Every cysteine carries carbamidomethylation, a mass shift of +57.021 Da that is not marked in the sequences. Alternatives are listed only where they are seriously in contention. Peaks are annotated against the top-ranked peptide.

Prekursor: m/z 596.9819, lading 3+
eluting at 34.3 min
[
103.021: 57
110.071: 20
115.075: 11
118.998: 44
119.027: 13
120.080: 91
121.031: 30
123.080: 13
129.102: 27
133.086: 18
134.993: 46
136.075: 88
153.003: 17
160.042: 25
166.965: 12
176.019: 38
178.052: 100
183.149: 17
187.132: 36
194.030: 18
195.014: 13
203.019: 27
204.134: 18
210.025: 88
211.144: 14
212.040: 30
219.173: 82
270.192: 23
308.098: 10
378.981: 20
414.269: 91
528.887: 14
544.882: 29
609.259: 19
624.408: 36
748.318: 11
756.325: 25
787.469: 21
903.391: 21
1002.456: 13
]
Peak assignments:
y2+ +GK 204.134
y4+ +PL 414.269
y6+ +PI 624.408
y7+ +Y 787.469
b5+ 609.259
b6+ +F 756.325
b7+ +F 903.391
b8+ +V 1002.456
y1-H2O+ 129.102
immonium H 110.071
immonium F 120.080
immonium Y 136.075
Peptide: EHDNLFFVYPIPLGK, secure, 99%
Modifications: none
Theoretical neutral mass: 1787.9247 Da
Mass error: -0.4 ppm
Backbone bonds with an ion: 7 of 14
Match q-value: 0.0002
From protein: DnaJ homolog subfamily B member 13 (Dnajb13, Q80Y75)
Protein positions: 226-240
Taxon: Mus musculus
Observed mass: 1787.924 Da
Order not fixed by the main ion series: E1-L5, P10-I11, P12-L13, G14-K15

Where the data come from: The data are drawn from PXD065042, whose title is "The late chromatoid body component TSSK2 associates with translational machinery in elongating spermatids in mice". The analysed material came from Mus musculus. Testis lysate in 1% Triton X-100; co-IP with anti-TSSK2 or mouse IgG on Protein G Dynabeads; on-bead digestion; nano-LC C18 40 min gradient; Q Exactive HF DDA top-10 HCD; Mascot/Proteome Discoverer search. Recorded for this sample: strain: C57BL/6; material: testis lysate; treatment: anti-TSSK2 immunoprecipitation; extract: co-immunoprecipitation on Protein G beads. Enzymatic digestion was performed using trypsin. The instrument in this experiment was Q Exactive HF; ions were fragmented by HCD.